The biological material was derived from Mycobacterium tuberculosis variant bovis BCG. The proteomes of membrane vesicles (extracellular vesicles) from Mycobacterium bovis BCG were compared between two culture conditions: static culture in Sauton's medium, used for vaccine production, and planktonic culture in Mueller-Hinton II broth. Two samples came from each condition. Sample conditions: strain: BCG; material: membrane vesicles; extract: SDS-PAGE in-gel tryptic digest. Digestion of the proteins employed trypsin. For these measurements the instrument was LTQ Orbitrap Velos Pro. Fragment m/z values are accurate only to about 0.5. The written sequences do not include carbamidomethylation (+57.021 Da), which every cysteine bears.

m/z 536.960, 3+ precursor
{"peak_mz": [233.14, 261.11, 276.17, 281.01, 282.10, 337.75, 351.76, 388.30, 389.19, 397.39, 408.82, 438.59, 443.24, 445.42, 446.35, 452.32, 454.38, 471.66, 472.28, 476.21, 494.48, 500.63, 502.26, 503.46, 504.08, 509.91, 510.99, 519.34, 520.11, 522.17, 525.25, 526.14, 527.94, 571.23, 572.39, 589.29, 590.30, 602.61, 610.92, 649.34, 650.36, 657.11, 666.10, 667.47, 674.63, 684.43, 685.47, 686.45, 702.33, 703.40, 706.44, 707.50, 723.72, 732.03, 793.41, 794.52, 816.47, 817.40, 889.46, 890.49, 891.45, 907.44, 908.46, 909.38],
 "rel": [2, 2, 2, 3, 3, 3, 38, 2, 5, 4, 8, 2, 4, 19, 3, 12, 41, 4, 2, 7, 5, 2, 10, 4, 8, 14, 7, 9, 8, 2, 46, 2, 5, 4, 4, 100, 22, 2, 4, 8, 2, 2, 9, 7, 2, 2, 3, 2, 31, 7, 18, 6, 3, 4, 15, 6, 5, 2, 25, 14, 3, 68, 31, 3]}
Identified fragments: {"y2 +EK": 276.17, "y3 +L": 389.19, "y4 +I": 502.26, "y5 +F": 649.34, "y6 +G": 706.44, "y7 +S": 793.41, "y8 +N": 907.44, "y8^2": 454.38, "b2 +M[+15.9949]L": 261.11, "b4 +TN": 476.21, "b5 +L": 589.29, "b6 +I": 702.33, "b6^2": 351.76, "b7 +N": 816.47, "b7^2": 408.82, "b8^2 +S": 452.32, "b11^2 +GFI": 610.92, "b12^2 +L": 667.47, "y8-H2O": 889.46, "y8-H2O^2": 445.42, "b5-H2O": 571.23, "b6-H2O": 684.43, "a2": 233.14, "y4 isotope": 503.46, "b5 isotope": 590.30, "y5 isotope": 650.36, "b6 isotope": 703.40, "y6 isotope": 707.50, "y7 isotope": 794.52, "b7 isotope": 817.40, "y8-H2O isotope": 890.49, "y8 isotope": 908.46}
Interpretation: M[+15.9949]LTNLINSGFILEK
Est. probability: 99%
Modifications: oxidation on M1; Elemental formula: C72H121N17O22S; Calculated monoisotopic mass: 1607.8593 Da; Intensity explained: 75%; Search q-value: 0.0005; Protein's organism: Mycobacterium tuberculosis